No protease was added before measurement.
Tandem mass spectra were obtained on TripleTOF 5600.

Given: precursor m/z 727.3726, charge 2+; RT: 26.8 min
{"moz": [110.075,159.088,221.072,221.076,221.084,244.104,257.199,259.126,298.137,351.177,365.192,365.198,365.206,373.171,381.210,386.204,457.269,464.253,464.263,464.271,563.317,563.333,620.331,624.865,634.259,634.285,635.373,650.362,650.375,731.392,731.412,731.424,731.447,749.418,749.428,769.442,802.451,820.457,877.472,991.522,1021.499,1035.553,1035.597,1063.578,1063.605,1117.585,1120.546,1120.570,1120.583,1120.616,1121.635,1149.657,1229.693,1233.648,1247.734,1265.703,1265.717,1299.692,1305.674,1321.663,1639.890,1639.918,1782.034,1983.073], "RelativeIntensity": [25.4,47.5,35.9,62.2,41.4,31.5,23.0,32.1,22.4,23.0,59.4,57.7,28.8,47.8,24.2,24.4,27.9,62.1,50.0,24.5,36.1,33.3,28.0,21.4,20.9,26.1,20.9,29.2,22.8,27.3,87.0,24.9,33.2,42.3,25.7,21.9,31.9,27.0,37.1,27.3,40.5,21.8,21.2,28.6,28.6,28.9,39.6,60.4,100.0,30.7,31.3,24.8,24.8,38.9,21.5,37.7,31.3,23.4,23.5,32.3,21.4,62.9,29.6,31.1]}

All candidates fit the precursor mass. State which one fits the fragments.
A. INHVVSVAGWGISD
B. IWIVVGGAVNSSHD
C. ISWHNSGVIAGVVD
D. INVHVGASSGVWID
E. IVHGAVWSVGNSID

The answer is A. Series b and y, matched ions: 11 for A, 0 for B, 0 for C, 2 for D and 1 for E.

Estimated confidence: 99%
Ion assignments: [(221.076, "y2"), (351.177, "int. NHV"), (365.192, "b3"), (373.171, "y4-H2O"), (464.263, "b4"), (563.333, "b5"), (634.285, "y6"), (650.362, "b6"), (731.424, "b7-H2O"), (749.428, "b7"), (802.451, "b8-H2O"), (820.457, "b8"), (877.472, "b9"), (1063.578, "b10"), (1120.583, "b11")]